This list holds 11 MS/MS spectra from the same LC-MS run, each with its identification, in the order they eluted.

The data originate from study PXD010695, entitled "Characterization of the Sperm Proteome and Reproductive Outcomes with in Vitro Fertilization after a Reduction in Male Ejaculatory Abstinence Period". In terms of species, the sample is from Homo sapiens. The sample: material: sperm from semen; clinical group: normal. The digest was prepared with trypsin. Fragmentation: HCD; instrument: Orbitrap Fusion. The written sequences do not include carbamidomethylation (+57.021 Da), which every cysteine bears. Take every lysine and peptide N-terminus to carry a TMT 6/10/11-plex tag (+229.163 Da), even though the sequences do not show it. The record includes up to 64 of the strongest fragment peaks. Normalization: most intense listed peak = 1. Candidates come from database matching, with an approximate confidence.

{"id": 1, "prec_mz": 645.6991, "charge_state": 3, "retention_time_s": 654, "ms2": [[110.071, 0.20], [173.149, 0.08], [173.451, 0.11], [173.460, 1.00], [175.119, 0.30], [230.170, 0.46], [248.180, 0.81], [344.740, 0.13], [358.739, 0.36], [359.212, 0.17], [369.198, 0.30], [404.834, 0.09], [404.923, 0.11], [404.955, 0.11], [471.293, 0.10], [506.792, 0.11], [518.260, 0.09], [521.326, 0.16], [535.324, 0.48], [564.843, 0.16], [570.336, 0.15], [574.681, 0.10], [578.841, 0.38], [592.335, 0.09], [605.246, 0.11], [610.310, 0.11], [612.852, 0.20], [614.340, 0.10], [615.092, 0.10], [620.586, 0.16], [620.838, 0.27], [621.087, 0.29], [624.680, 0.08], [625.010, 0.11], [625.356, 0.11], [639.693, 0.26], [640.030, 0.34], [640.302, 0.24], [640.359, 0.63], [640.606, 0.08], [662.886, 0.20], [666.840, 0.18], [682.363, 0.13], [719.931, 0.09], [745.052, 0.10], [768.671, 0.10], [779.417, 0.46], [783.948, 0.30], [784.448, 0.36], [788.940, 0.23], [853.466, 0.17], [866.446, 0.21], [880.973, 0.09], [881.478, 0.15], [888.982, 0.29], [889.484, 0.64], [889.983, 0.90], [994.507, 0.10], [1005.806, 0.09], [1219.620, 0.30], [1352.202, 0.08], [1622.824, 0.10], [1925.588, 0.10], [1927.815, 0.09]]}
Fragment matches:
  110.071 imm. H
  175.119 y1
  230.170 intact tag
  358.739 b2++
  359.212 b1
  369.198 y3
  471.293 b4++
  535.324 b5++
  578.841 b6++
  610.310 y11++
  639.693 p-H2O+++
  640.030 p-H2O+++ isotope
  640.359 p-H2O+++ 2nd isotope
  662.886 b8++
  682.363 y6
  779.417 y7
  783.948 b10++
  784.448 b10++ isotope
  788.940 y12++
  866.446 y8
  994.507 y9
  1219.620 y11
Ranked matches:
1. EKPQQSPAIEHGR	0.99
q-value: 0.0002
Protein: Myeloid leukemia factor 1 (MLF1, P58340)
Residues: 235-247
Protein's organism: Homo sapiens
Precursor neutral mass: 1934.075 Da
Order not shown by the fragments: P3-Q4, I9-E10, H11-G12

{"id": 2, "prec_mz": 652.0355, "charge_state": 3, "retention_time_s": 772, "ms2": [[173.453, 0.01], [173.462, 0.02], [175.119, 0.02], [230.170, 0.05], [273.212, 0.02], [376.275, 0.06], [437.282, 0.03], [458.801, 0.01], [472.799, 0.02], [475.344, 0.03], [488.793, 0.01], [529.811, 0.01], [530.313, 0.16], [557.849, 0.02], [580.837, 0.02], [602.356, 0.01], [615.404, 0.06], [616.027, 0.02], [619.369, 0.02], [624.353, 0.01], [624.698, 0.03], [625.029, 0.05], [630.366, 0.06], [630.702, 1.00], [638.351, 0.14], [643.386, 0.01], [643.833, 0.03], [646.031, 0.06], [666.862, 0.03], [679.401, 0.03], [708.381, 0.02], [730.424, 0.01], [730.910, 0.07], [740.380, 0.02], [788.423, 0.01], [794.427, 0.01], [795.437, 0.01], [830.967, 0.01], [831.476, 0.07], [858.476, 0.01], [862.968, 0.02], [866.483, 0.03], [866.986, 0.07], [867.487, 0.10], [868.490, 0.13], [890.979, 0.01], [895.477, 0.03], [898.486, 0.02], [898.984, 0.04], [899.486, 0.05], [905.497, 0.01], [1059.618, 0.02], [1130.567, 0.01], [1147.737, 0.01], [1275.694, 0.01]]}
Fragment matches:
  230.170 intact tag
  273.212 a1
  376.275 y1
  437.282 b4++
  472.799 b5++
  475.344 y2
  530.313 b6++
  580.837 b7++
  615.404 y4-CH4SO
  630.702 p-CH4SO+++
  638.351 b8++
  646.031 p-H2O+++
  666.862 b9++
  679.401 y4
  740.380 b10++
  794.427 y5
  831.476 y6-CH4SO
  895.477 y6
  1059.618 b6
  1275.694 b8
Ranked matches:
1. AKTNADTDGM(ox)VK	0.99
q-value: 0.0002
Protein: Dihydrolipoyl dehydrogenase, mitochondrial (DLD, P09622)
Residues: 429-440
Protein's organism: Homo sapiens
Precursor neutral mass: 1953.085 Da
Order not shown by the fragments: A1-N4

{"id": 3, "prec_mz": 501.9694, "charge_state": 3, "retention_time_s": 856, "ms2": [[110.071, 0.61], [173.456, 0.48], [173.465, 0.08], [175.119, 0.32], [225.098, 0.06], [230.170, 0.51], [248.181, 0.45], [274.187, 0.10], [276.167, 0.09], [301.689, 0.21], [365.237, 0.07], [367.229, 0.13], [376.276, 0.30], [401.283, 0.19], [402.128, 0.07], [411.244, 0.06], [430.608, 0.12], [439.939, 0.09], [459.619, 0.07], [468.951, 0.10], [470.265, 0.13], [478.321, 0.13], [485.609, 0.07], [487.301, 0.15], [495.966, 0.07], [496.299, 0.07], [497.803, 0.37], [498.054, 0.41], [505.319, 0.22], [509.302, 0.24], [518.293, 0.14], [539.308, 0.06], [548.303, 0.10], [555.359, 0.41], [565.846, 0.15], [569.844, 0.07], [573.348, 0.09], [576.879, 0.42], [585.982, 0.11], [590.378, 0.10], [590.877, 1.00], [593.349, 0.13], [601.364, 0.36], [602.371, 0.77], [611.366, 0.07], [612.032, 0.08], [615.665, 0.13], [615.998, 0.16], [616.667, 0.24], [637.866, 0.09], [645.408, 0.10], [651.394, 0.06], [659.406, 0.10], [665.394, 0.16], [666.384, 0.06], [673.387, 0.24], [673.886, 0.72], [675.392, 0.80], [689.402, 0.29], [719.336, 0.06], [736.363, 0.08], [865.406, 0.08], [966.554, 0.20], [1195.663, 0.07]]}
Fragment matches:
  175.119 y1
  230.170 intact tag
  487.301 y4
  495.966 p-H2O+++
  496.299 p-NH3+++
  509.302 b5++
  565.846 b6++
  573.348 y8++
  601.364 b7++
  665.394 b8++
Ranked matches:
1. ETAKELAQR	0.90
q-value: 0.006
Protein: Retinol dehydrogenase 11 (RDH11, Q8TC12)
Residues: 56-64
Protein's organism: Homo sapiens
Precursor neutral mass: 1502.886 Da
Order not shown by the fragments: T2-E5

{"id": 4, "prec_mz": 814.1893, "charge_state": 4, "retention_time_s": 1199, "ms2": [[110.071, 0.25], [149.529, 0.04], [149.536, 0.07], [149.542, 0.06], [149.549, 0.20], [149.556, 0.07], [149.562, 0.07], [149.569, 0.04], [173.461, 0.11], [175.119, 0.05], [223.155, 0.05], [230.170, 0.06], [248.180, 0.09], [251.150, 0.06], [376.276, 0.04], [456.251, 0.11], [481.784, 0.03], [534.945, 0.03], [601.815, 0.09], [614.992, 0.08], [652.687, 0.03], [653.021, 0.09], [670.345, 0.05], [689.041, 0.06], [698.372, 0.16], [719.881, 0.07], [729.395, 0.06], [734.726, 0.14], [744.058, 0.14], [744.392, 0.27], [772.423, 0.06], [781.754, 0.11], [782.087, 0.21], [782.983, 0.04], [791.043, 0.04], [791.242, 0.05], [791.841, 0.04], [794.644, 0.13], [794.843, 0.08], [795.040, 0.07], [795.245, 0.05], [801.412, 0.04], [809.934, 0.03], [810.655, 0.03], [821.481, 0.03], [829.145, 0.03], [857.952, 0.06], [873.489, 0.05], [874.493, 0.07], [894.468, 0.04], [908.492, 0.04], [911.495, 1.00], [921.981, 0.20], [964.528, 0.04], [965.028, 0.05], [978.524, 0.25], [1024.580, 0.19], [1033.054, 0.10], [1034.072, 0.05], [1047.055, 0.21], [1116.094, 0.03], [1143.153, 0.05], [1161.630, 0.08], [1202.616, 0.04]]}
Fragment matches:
  110.071 imm. H
  175.119 y1
  223.155 internal LH-CO
  230.170 intact tag
  251.150 internal LH
  456.251 y8++
  601.815 b7++
  614.992 b12+++
  652.687 b13+++
  670.345 b8++
  698.372 b14+++
  719.881 b9++
  744.058 b15+++
  744.392 b15+++ isotope
  781.754 b16+++
  782.087 b16+++ isotope
  801.412 b10++
  809.934 p-NH3++++
  857.952 b11++
  894.468 y8-NH3
  908.492 y15++
  911.495 y8
  921.981 b12++
  978.524 b13++
  1024.580 y9
  1047.055 b14++
  1161.630 y10
  1202.616 b7
Ranked matches:
1. GCGPEKDHVYLQLHHLPPEQLATR	0.90
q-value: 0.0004
Protein: Succinate dehydrogenase [ubiquinone] flavoprotein subunit, mitochondrial (SDHA, P31040)
Residues: 356-379
Protein's organism: Homo sapiens
Precursor neutral mass: 3252.728 Da
Order not shown by the fragments: G1-D7, P17-T23

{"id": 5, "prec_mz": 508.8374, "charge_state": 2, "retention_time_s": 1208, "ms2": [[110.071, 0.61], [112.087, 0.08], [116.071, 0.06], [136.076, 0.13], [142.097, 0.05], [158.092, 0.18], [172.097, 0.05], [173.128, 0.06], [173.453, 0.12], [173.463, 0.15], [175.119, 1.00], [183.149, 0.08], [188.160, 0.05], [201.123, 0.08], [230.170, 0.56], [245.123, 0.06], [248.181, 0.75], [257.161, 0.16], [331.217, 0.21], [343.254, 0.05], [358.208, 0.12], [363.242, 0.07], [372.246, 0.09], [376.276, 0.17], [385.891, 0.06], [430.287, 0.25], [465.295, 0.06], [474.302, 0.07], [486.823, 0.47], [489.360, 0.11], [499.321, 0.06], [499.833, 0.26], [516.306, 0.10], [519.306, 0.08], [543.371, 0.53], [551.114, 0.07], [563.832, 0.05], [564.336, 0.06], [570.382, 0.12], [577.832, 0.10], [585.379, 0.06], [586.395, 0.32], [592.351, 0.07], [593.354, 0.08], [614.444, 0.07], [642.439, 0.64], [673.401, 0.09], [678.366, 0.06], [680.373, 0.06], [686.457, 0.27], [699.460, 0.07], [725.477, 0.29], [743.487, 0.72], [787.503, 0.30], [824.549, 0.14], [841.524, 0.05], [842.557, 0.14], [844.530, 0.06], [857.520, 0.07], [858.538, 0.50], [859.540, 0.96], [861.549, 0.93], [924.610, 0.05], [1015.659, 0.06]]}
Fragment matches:
  112.087 imm. R-NH3
  158.092 y1-NH3
  175.119 y1
  230.170 intact tag
  257.161 y2-NH3
  331.217 b1
  358.208 y3-NH3
  430.287 b2
  474.302 y4
  499.833 p-H2O++
  543.371 b3
  614.444 a4
  642.439 b4
  686.457 y6
  725.477 b5-H2O
  743.487 b5
  824.549 b6-H2O
  842.557 b6
Ranked matches:
1. TVLVTVR	0.98
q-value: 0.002
Protein: Nuclear pore membrane glycoprotein 210-like (NUP210L, Q5VU65)
Residues: 999-1005
Protein's organism: Homo sapiens
Precursor neutral mass: 1015.660 Da
Order not shown by the fragments: none

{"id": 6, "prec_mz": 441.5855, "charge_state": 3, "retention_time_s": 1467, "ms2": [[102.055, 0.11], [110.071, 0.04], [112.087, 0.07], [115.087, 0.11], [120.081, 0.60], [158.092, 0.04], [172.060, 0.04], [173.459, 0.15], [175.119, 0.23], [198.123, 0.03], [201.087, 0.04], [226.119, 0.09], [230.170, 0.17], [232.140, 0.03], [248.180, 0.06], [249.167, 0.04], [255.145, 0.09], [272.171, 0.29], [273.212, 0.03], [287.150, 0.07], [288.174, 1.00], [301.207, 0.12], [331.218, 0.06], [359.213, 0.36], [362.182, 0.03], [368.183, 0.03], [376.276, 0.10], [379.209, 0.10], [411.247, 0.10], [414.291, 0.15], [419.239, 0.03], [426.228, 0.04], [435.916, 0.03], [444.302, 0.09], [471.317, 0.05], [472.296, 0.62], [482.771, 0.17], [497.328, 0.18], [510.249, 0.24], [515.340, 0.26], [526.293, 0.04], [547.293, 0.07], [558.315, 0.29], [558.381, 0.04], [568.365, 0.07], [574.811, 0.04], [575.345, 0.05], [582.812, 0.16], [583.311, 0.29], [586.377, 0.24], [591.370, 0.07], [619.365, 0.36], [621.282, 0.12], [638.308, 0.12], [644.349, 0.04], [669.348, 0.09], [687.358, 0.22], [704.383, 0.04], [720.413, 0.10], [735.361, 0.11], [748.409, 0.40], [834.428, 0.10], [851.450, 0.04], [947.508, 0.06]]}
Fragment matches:
  102.055 imm. E
  112.087 imm. R-NH3
  120.081 imm. F
  158.092 y1-NH3
  175.119 y1
  230.170 intact tag
  255.145 y2-NH3
  272.171 y2
  288.174 y4++
  331.218 a1
  359.213 b1
  411.247 y3-NH3
  426.228 y6++
  444.302 a2
  472.296 b2
  482.771 y7++
  526.293 b6++
  558.315 y4-NH3
  575.345 y4
  591.370 a3
  619.365 b3
  687.358 y5-NH3
  704.383 y5
  720.413 a4
  748.409 b4
  834.428 y6-NH3
  851.450 y6
  947.508 y7-NH3
Ranked matches:
1. ELFEFRPR	0.99
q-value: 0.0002
Protein: Insulin receptor substrate 2 (IRS2, Q9Y4H2)
Residues: 296-303
Protein's organism: Homo sapiens
Precursor neutral mass: 1321.735 Da
Order not shown by the fragments: F5-R6

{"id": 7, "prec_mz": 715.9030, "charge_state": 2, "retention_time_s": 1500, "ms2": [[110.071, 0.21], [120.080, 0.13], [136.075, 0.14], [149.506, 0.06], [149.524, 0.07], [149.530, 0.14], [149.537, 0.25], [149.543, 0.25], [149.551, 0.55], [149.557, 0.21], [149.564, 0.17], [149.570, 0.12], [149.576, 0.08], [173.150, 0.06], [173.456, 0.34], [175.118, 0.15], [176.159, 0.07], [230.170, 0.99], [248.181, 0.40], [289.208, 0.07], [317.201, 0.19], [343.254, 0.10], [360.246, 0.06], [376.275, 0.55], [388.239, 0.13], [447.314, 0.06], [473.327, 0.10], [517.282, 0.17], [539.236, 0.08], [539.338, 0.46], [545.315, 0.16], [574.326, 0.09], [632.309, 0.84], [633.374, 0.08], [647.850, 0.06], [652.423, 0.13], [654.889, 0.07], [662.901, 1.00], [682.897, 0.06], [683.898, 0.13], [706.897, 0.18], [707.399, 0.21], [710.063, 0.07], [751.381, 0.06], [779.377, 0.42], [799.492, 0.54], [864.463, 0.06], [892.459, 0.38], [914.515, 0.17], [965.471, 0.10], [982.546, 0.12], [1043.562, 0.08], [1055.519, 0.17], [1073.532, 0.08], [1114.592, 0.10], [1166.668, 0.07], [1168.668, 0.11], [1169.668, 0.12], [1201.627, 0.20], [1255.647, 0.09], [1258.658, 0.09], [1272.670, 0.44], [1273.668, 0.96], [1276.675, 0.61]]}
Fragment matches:
  120.080 imm. F
  136.075 imm. Y
  230.170 intact tag
  289.208 a1
  317.201 b1
  360.246 a2
  376.275 y1
  388.239 b2
  517.282 b3
  539.338 y2
  632.309 b4
  652.423 y3
  706.897 p-H2O++
  707.399 p-H2O++ isotope
  751.381 a5
  779.377 b5
  799.492 y4
  864.463 a6
  892.459 b6
  914.515 y5
  1043.562 y6
  1055.519 b7
  1114.592 y7
Ranked matches:
1. SAEDFIYK	0.99
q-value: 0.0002
Protein: Neurobeachin-like protein 1 (NBEAL1, Q6ZS30)
Residues: 2194-2201
Protein's organism: Homo sapiens
Precursor neutral mass: 1429.791 Da
Order not shown by the fragments: none

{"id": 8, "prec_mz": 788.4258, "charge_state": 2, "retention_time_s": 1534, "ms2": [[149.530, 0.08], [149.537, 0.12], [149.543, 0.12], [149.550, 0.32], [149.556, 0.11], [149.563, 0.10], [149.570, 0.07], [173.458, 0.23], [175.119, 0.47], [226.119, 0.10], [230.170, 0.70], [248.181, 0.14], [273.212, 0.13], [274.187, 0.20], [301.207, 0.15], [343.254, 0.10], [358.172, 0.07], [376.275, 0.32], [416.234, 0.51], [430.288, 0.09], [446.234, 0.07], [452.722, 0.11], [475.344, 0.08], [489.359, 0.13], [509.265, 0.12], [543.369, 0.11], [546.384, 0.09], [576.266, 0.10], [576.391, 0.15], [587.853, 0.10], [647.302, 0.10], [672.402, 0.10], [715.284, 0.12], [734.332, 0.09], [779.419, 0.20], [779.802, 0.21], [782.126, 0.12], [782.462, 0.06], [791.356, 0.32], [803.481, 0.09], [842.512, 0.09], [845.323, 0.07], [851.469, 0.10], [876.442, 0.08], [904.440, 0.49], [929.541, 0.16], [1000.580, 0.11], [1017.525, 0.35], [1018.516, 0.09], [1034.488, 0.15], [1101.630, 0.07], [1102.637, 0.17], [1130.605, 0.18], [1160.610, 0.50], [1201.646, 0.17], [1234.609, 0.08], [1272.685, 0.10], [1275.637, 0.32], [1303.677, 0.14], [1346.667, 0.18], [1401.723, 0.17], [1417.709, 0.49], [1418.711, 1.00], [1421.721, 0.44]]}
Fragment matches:
  175.119 y1
  230.170 intact tag
  273.212 a1
  301.207 b1
  358.172 y3-NH3
  416.234 b2
  446.234 y4
  576.266 b3
  647.302 b4
  672.402 y6
  734.332 b5
  779.419 p-H2O++
  791.356 b6
  842.512 y8
  876.442 a7
  904.440 b7
  929.541 y9
  1000.580 y10
  1017.525 b8
  1130.605 b9
  1160.610 y11
  1201.646 b10
  1272.685 b11
  1275.637 y12
  1401.723 b12
Ranked matches:
1. ADCASGILLAAER	0.99
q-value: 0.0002
Protein: AP-1 complex subunit gamma-like 2 (AP1G2, O75843)
Residues: 399-411
Protein's organism: Homo sapiens
Precursor neutral mass: 1574.837 Da
Order not shown by the fragments: none

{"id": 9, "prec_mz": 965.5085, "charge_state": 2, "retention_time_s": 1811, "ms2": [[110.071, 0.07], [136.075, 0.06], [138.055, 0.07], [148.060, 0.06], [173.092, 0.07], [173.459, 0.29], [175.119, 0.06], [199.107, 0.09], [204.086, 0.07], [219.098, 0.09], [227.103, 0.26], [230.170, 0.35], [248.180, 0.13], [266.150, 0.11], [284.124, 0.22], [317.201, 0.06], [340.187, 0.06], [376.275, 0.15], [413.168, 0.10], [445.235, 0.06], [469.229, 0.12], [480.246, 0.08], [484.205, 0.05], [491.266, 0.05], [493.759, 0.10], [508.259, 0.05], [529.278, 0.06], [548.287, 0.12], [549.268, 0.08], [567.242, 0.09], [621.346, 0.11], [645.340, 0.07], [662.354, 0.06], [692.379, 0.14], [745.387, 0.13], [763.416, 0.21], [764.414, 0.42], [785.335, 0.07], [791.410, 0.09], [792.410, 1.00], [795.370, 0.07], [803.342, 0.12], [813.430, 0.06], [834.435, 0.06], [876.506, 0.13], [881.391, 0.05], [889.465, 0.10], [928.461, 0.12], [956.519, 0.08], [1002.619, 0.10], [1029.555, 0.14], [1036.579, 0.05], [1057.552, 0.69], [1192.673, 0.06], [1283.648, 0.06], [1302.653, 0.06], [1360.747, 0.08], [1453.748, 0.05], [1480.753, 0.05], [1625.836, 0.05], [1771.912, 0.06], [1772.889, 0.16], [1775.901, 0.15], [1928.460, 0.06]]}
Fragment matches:
  136.075 imm. Y
  175.119 y1
  230.170 intact tag
  795.370 b6
  956.519 p-H2O++
  1036.579 y10
  1192.673 y12
  1480.753 y15
  1625.836 y16-H2O
Ranked matches:
1. GYGCAGVSSVAYGLLAR	0.90
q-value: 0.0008
Protein: Glutaryl-CoA dehydrogenase, mitochondrial (GCDH, Q92947)
Residues: 112-128
Protein's organism: Homo sapiens
Precursor neutral mass: 1929.002 Da
Order not shown by the fragments: G1-Y2, G3-A5, S8-A16

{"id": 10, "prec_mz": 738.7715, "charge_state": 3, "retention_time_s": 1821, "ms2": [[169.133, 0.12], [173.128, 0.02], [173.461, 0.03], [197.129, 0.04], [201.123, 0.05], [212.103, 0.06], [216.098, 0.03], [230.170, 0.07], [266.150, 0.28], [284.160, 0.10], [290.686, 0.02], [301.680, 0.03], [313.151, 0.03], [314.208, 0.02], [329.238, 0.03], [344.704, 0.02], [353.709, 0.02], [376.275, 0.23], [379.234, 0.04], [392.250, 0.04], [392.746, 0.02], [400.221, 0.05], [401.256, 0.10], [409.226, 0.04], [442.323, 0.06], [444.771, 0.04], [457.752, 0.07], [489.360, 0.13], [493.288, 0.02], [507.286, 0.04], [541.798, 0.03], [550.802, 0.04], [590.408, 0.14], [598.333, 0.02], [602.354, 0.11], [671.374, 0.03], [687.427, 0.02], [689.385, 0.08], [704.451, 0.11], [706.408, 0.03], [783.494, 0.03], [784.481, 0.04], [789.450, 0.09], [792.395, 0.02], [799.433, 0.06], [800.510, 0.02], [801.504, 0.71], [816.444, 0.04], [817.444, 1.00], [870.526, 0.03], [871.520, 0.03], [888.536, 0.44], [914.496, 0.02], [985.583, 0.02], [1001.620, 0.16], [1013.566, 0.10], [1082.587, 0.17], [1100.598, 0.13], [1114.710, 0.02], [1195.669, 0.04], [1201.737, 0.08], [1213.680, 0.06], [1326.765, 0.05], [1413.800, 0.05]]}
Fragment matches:
  169.133 internal PV-CO
  173.128 internal SI-CO
  197.129 internal PV
  201.123 internal SI
  212.103 internal PN
  216.098 internal SQ
  230.170 intact tag
  266.150 internal PVS-H2O
  284.160 internal PVS
  313.151 internal SQP
  314.208 internal SIL
  329.238 b1
  376.275 y1
  392.250 y5-H2O++
  392.746 y5-NH3++
  401.256 y5++
  442.323 b2
  444.771 y6++
  489.360 y2
  590.408 y3
  602.354 b3
  671.374 b4-H2O
  687.427 y4-NH3
  689.385 b4
  704.451 y4
  783.494 y5-H2O
  784.481 y5-NH3
  789.450 a5
  799.433 b5-H2O
  801.504 y5
  817.444 b5
  870.526 y6-H2O
  888.536 y6
  914.496 b6
  1001.620 y7
  1013.566 b7
  1082.587 b8-H2O
  1100.598 b8
  1114.710 y8
  1195.669 b9-H2O
  1201.737 y9
  1213.680 b9
  1326.765 b10
  1413.800 b11
Ranked matches:
1. VLCSQPVSILSPNTLK	0.99
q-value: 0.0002
Protein: Acrosin-binding protein (ACRBP, Q8NEB7)
Residues: 121-136
Protein's organism: Homo sapiens
Precursor neutral mass: 2213.293 Da
Order not shown by the fragments: none

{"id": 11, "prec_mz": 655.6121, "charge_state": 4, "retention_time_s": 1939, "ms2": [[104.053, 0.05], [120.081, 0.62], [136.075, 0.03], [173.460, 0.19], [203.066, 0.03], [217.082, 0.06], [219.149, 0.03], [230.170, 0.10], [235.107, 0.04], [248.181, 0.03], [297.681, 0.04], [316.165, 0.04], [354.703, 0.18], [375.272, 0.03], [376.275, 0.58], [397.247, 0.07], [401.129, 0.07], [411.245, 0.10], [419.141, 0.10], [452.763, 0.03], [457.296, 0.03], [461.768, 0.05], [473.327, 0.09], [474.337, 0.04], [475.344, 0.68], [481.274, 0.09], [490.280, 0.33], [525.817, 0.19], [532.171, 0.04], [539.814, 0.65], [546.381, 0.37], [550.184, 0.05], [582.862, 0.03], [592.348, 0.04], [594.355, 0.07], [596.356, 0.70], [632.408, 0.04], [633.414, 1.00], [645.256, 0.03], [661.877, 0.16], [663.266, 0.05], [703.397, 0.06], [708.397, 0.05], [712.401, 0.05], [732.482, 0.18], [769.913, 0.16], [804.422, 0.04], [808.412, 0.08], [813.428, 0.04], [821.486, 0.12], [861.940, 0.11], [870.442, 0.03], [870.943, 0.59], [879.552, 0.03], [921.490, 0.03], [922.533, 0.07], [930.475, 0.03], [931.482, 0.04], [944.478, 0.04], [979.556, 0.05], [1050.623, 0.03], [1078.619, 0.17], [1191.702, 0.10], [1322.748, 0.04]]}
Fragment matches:
  104.053 imm. M
  120.081 imm. F
  203.066 internal DS
  217.082 internal TD
  230.170 intact tag
  297.681 b3++
  354.703 b4++
  376.275 y1
  411.245 b5++
  419.141 internal TDSD
  452.763 b6-H2O++
  457.296 b2
  461.768 b6++
  475.344 y2
  481.274 b7-H2O++
  490.280 b7++
  539.814 b8++
  546.381 y3
  594.355 b3
  596.356 b9++
  633.414 y4
  661.877 b10++
  703.397 b11-H2O++
  708.397 b4
  712.401 b11++
  732.482 y5
  769.913 b12++
  804.422 b13-H2O++
  813.428 b13++
  821.486 b5
  861.940 b14-H2O++
  870.943 b14++
  879.552 y6
  922.533 b6
  944.478 b15++
  979.556 b7
  1050.623 a8
  1078.619 b8
  1191.702 b9
  1322.748 b10
Ranked matches:
1. NLHNITGVLMTDSDFVSAVK	0.99
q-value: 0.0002
Protein: A-kinase anchor protein 4 (AKAP4, Q5JQC9)
Residues: 389-408
Protein's organism: Homo sapiens
Precursor neutral mass: 2618.419 Da
Order not shown by the fragments: N1-L2